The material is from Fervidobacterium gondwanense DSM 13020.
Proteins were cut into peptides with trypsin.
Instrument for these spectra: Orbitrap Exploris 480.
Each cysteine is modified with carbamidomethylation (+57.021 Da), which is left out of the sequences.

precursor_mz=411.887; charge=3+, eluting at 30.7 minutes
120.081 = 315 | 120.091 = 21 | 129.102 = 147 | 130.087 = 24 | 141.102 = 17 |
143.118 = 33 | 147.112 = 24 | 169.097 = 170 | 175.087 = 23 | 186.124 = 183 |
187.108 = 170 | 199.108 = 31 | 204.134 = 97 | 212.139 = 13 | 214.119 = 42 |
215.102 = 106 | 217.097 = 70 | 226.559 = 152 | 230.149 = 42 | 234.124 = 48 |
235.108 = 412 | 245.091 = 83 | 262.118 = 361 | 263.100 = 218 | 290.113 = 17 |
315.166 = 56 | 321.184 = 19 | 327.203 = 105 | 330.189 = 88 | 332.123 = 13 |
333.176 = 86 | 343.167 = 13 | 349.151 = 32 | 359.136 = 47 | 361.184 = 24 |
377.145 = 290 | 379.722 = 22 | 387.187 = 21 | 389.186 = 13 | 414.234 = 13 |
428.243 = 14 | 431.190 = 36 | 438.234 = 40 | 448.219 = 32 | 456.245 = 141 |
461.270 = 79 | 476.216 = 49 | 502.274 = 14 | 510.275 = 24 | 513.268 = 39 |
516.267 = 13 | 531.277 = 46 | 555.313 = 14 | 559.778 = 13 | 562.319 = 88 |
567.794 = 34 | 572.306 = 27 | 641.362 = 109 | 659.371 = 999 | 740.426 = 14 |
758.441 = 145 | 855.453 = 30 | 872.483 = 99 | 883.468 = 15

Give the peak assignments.
120.081 = Imm-F, 129.102 = y1-H2O, 130.087 = y1-NH3, 147.112 = y1, 186.124 = y2-H2O, 187.108 = a2, 199.108 = int(PT), 204.134 = y2, 212.139 = int(TK-H2O), 214.119 = int(NV), 215.102 = b2, 230.149 = int(TK), 234.124 = int(FN-CO), 235.108 = int(DF-CO), 262.118 = int(FN), 263.100 = int(DF), 315.166 = y3-H2O, 321.184 = y6-H2O(2+), 327.203 = int(PTK), 330.189 = y6(2+), 333.176 = y3, 361.184 = int(FNV), 377.145 = int(DFN), 379.722 = y7(2+), 448.219 = a4, 456.245 = int(PTKE), 461.270 = y4, 476.216 = b4, 510.275 = y9(2+), 513.268 = int(PTKEG), 562.319 = y5, 567.794 = y10(2+), 641.362 = y6-H2O, 659.371 = y6, 740.426 = y7-H2O, 758.441 = y7, 855.453 = y8-NH3, 872.483 = y8, 883.468 = b8-H2O

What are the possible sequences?
1. VDFNVPTKEGK, probability 99%

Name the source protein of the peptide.
Phosphoglycerate kinase (pgk, A0A1M7T5Y9), residues 20 to 30.

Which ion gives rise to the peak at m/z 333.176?
Ion y3 is the peak at m/z 333.176: the last 3 residues (EGK), charge 1+.

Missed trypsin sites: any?
The enzyme failed to cut after K8, giving a count of 1.